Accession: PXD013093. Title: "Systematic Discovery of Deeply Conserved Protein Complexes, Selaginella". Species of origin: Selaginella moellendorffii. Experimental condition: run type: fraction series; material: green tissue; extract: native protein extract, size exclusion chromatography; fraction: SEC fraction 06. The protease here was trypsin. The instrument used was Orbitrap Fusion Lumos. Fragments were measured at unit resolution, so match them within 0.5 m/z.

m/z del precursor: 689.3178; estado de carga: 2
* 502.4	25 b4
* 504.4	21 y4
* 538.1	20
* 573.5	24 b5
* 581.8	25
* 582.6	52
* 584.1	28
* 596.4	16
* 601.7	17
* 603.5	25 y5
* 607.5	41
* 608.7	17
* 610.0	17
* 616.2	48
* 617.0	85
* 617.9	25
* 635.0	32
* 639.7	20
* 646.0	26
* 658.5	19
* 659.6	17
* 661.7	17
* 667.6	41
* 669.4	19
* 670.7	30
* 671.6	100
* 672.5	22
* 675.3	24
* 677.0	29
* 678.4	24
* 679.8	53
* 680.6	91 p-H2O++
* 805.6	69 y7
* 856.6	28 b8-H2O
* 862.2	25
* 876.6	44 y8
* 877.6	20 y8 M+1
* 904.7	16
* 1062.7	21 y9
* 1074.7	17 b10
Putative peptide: [+42.0106]-TTAWADSVEAER (99%)
Modified residues: acetylation on the N-terminus; Elemental formula: C58H88N16O23; Error: +0.2 ppm; Share of listed intensity explained: 30%; Bonds covered: 6 of 11; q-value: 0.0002